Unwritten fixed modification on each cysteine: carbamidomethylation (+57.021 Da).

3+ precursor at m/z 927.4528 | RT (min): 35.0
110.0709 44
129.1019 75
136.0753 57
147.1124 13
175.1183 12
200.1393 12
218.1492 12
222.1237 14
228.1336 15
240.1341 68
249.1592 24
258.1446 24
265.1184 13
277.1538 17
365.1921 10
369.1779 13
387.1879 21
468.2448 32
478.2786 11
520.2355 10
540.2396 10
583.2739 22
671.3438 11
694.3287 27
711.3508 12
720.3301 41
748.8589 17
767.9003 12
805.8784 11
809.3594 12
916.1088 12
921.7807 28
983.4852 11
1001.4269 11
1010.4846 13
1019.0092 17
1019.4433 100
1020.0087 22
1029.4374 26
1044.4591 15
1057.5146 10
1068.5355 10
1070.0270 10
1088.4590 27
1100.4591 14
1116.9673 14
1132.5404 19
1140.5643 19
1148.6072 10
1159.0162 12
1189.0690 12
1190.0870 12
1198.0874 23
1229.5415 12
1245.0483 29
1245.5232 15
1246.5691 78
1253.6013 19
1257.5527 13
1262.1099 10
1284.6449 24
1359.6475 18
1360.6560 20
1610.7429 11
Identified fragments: y1 147.1124, y2 218.1492, y4 468.2448, y5 583.2739, y6 720.3301, y9 1019.4433, y10 1132.5404, y11 1246.5691, y12 1359.6475, y13^2 748.8589, y14 1610.7429, y14^2 805.8784, y17^2 983.4852, y18^2 1019.0092, y19^2 1068.5355, y21^2 1140.5643, y23^2 1262.1099, b2 258.1446, b3 387.1879, b10 1057.5146, b12 1284.6449, b13^2 711.3508, b14^2 767.9003, y1-18 129.1019, y2-18 200.1393, y9-18 1001.4269, y11-17 1229.5415, y18-17^2 1010.4846, y22-17^2 1189.0690, y23-17^2 1253.6013, b2-18 240.1341, b3-18 369.1779, b5-18 540.2396, parent-17^3 921.7807, internal LN 228.1336, internal LNH 365.1921, internal LNHI 478.2786, H immonium 110.0709, Y immonium 136.0753, y12 13C 1360.6560
Shortlist:
1. EKENGSVALELNHINLPSDHDSYAK	very high, 99%
Calculated mass: 2779.3413 Da | Precursor error: -1.7 ppm | Share of listed intensity explained: 71% | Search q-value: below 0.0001 | Neutral mass: 2779.337 Da | Order not shown by the fragments: E1-K2, G5-S6, L9-E10, P17-D19, S22-Y23

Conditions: The analysed material came from Prevotella intermedia ATCC 25611 = DSM 20706. Experimental condition: strain: ATCC 25611. Cleavage enzyme: trypsin. Run on Orbitrap Fusion Lumos.